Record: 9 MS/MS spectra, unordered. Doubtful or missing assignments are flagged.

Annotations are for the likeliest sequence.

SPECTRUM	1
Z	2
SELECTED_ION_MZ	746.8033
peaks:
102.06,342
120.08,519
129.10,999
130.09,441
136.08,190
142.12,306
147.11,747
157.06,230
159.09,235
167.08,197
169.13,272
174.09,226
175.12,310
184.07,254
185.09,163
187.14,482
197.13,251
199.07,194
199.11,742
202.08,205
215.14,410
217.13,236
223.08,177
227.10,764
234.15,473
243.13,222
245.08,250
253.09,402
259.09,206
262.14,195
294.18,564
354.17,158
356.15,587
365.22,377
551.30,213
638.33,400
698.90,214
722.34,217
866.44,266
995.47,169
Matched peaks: 147.11 [y1 +K] | 294.18 [y2 +F] | 365.22 [y3 +A] | 551.30 [y4 +W] | 638.33 [y5 +S] | 866.44 [y7 +DI] | 995.47 [y8 +E] | 202.08 [b2 +NS] | 129.10 [y1-H2O] | 130.09 [y1-NH3] | 184.07 [b2-H2O] | 174.09 [a2] | 102.06 [Imm-E] | 120.08 [Imm-F] | 159.09 [Imm-W]
Call: NSS(ph)EEDISWAFK (strong, 85%); alternatively NS(ph)SEEDISWAFK (very weak, 15%)
Positional isomers that this scan does not fully resolve.
Formula: C62H90N15O26P
Protein match: Uncharacterized protein (NCU08709, Q1K8W1)
Residues: 198-209
Taxon: Neurospora crassa
Order not fixed by the main ion series: N1-S2, S3-E4, D6-I7

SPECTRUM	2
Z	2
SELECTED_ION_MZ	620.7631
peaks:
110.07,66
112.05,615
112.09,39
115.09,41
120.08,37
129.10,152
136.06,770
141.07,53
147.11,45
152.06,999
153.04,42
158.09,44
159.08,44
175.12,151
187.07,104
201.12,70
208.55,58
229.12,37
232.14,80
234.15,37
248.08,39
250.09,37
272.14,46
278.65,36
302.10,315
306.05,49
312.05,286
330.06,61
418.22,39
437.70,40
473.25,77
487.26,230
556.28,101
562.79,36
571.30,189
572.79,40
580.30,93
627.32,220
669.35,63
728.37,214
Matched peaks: 175.12 [y1 +R] | 232.14 [y2 +G] | 487.26 [y5 +PSA] | 187.07 [b2 +AD] | 302.10 [b3 +D] | 158.09 [y1-NH3] | 556.28 [y6-H3PO4] | 278.65 [y6-H3PO4(2+)] | 627.32 [y7-H3PO4] | 728.37 [y8-H3PO4] | 159.08 [a2] | 112.09 [Imm-R-NH3]
Call: ADDLTAS(ph)PSAGR (very strong, 99%)
Formula: C46H78N15O23P
Protein match: ORC6 first cyclin-like domain-containing protein (NCU10376, V5IQX2)
Residues: 138-149
Taxon: Neurospora crassa
Order not fixed by the main ion series: A1-D2, L4-S7, P8-A10

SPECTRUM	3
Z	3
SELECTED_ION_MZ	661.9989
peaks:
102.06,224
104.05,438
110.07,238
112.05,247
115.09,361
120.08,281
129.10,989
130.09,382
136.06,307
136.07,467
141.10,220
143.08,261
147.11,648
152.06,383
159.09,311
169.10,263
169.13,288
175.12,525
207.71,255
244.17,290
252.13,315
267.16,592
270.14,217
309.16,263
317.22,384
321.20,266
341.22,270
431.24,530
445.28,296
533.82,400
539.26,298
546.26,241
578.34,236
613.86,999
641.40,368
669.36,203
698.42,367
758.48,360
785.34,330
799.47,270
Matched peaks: 147.11 [y1 +K] | 445.28 [y4 +VQA] | 641.40 [y6 +PV] | 321.20 [y6(2+)] | 698.42 [y7 +G] | 799.47 [y8 +T] | 785.34 [b7] | 129.10 [y1-H2O] | 130.09 [y1-NH3] | 252.13 [PAT-H2O internal] | 270.14 [PAT internal] | 104.05 [Imm-M]
Call: KTSTSS(ph)LPATMTGPVVQAK (weak, 40%); alternatively KTSTS(ph)SLPATMTGPVVQAK (very weak, 15%); alternatively KTS(ph)TSSLPATMTGPVVQAK (very weak, 15%); alternatively KTST(ph)SSLPATMTGPVVQAK (very weak, 5%); alternatively other (very weak, 25%)
Positional isomers that this scan does not fully resolve.

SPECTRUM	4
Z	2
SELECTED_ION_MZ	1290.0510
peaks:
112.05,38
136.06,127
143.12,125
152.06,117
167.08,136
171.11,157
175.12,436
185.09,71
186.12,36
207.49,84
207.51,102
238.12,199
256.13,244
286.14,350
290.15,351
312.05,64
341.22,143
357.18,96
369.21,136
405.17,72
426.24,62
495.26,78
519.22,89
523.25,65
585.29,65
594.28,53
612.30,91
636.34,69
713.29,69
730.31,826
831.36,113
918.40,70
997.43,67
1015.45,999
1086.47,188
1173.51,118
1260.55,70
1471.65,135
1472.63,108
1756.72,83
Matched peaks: 175.12 [y1 +R] | 290.15 [y2 +D] | 405.17 [y3 +D] | 519.22 [y4 +N] | 730.31 [y6 +PN] | 831.36 [y7 +T] | 918.40 [y8 +S] | 1015.45 [y9 +P] | 1086.47 [y10 +A] | 1173.51 [y11 +S] | 1260.55 [y12 +S] | 1471.65 [y14 +PN] | 171.11 [b2 +GL] | 286.14 [b3 +D] | 357.18 [b4 +A] | 612.30 [b7 +PSA] | 713.29 [y6-NH3] | 997.43 [y9-H2O] | 1756.72 [y17-H3PO4] | 523.25 [b6-H2O] | 594.28 [b7-H2O] | 143.12 [a2] | 167.08 [PS-H2O internal] | 185.09 [PS internal] | 238.12 [APS-H2O internal] | 256.13 [APS internal] | 369.21 [PSAI internal] | 585.29 [PSAITD internal]
Call: GLDAPSAITDS(ph)PNSSAPSTPNNDDR (moderate, 80%); alternatively GLDAPSAIT(ph)DSPNSSAPSTPNNDDR (very weak, 15%)
Positional isomers that this scan does not fully resolve.
Protein match: Protein BNI4 (NCU00064, Q7RX86)
Residues: 677-701
Taxon: Neurospora crassa

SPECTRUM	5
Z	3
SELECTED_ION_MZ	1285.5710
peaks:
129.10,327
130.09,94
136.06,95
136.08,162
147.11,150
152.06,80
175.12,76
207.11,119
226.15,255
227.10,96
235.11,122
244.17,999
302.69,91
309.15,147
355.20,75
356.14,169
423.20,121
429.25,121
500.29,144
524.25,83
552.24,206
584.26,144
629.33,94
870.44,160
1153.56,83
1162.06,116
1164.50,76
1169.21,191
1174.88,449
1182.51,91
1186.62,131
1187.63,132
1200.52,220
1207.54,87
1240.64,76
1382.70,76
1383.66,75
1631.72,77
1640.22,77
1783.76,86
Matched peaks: 147.11 [y1 +K] | 244.17 [y2 +P] | 429.25 [y4 +GQ] | 500.29 [y5 +A] | 629.33 [y6 +E] | 1207.54 [y36(3+)] | 235.11 [b2 +YA] | 129.10 [y1-H2O] | 130.09 [y1-NH3] | 226.15 [y2-H2O] | 355.20 [y3-NH3] | 1240.64 [y12-H3PO4] | 1382.70 [y14-H3PO4] | 870.44 [y18-H3PO4(2+)] | 1162.06 [y23-H3PO4(2+)] | 207.11 [a2] | 227.10 [PE internal] | 309.15 [PPN internal] | 356.14 [PEE internal] | 423.20 [PPNN internal] | 552.24 [PPNNE internal] | 584.26 [PEELD internal] | 136.08 [Imm-Y]
Call: YAPPNNEGGSTGSTTPEELDNTAAAASGRLS(ph)EEAGQPK (weak, 45%); alternatively YAPPNNEGGSTGSTTPEELDNTAAAAS(ph)GRLSEEAGQPK (weak, 40%)
Positional isomers that this scan does not fully resolve.
Protein match: Phosphoinositide phospholipase C (plc-1, Q7SBR2)
Residues: 364-401
Taxon: Neurospora crassa

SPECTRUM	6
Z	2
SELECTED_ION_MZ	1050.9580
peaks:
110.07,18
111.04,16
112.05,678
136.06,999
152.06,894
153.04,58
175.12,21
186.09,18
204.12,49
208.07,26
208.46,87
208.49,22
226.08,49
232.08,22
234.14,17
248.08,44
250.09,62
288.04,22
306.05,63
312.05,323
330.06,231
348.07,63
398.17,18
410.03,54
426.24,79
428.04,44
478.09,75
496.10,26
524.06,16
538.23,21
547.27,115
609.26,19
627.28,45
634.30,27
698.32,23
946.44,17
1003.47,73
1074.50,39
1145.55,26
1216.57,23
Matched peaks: 234.14 [y2 +SK] | 547.27 [y5 +PSE] | 634.30 [y6 +S] | 946.44 [y10] | 1003.47 [y11 +G] | 1074.50 [y12 +A] | 1145.55 [y13 +A] | 1216.57 [y14 +A]
Call: ASSTTGS(ph)AAAAAAGGGPTSPSESK (very weak, 30%); alternatively ASSTT(ph)GSAAAAAAGGGPTSPSESK (very weak, 20%); alternatively ASST(ph)TGSAAAAAAGGGPTSPSESK (very weak, 15%); alternatively ASS(ph)TTGSAAAAAAGGGPTSPSESK (very weak, 10%); alternatively other (very weak, 25%)
Positional isomers that this scan does not fully resolve.

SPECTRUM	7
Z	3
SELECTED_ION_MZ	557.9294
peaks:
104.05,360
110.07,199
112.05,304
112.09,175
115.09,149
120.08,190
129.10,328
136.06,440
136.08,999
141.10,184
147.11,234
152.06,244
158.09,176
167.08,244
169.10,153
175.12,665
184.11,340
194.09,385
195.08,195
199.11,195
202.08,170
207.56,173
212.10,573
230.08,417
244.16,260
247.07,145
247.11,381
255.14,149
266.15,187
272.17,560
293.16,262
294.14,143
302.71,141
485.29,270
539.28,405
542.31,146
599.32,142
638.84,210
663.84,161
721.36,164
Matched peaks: 175.12 [y1 +R] | 272.17 [y2 +P] | 169.10 [b2 +AP] | 158.09 [y1-NH3] | 255.14 [y2-NH3] | 638.84 [y11-H3PO4(2+)] | 141.10 [a2] | 112.09 [Imm-R-NH3]
Call: APEPVRS(ph)PEVEEPR (strong, 90%)
Formula: C68H111N20O27P
Protein match: SH3 domain-containing protein (NCU07012, Q7S8D4)
Residues: 525-538
Taxon: Neurospora crassa
Order not fixed by the main ion series: A1-P2, E3-E12

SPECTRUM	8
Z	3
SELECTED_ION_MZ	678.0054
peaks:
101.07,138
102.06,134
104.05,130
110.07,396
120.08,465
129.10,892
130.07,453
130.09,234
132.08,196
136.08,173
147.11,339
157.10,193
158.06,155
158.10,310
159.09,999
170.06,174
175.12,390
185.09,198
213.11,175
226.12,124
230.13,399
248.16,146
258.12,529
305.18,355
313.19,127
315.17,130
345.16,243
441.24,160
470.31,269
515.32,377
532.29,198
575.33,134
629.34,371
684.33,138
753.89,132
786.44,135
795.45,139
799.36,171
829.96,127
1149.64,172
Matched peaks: 147.11 [y1 +K] | 248.16 [y2 +T] | 305.18 [y3 +G] | 515.32 [y5 +PL] | 258.12 [b2 +WA] | 345.16 [b3 +S] | 129.10 [y1-H2O] | 130.09 [y1-NH3] | 1149.64 [y11-H3PO4] | 575.33 [y11-H3PO4(2+)] | 795.45 [y15-H3PO4(2+)] | 799.36 [b14-NH3(2+)] | 230.13 [a2] | 313.19 [PSK internal] | 441.24 [PSKQ internal] | 101.07 [Imm-Q] | 159.09 [Imm-W]
Call: WASPSKQPQRPSS(ph)PLGTK (moderate, 70%); alternatively WASPSKQPQRPS(ph)SPLGTK (very weak, 15%)
Positional isomers that this scan does not fully resolve.
Protein match: Zinc finger PHD-type domain-containing protein (NCU09388, Q7SCV6)
Residues: 659-676
Taxon: Neurospora crassa

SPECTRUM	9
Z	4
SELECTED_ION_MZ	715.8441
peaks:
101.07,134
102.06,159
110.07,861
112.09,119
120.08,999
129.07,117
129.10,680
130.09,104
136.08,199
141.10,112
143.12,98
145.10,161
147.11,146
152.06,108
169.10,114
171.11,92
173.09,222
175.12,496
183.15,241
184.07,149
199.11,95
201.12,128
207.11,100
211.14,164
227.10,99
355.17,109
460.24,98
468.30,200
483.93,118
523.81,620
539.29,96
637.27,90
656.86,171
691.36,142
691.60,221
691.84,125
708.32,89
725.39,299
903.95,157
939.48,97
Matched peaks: 175.12 [y1 +R] | 523.81 [y9(2+)] | 656.86 [y11(2+) +HE] | 725.39 [y12(2+) +H] | 483.93 [y12(3+)] | 903.95 [y16(2+)] | 939.48 [y17(2+) +A] | 637.27 [b5] | 708.32 [b6 +A] | 355.17 [b3-H3PO4] | 539.29 [b5-H3PO4] | 691.36 [precursor-H3PO4(4+)] | 102.06 [Imm-E] | 110.07 [Imm-H] | 112.09 [Imm-R-NH3]
Call: RES(ph)LAASSTAGANDHHEPPVREPPVR (strong, 90%)
Formula: C116H187N40O43P
Protein match: SWR1-complex protein 4 (crc-1, Q870Q1)
Residues: 375-400
Taxon: Neurospora crassa
Order not fixed by the main ion series: R1-A5, S7-T9, G11-D14, H16-E17, P18-V25

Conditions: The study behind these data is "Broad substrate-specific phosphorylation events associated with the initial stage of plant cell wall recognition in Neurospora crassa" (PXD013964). This sample is of Neurospora crassa origin. Enzyme used for proteolysis: trypsin. The spectra were recorded on Q Exactive.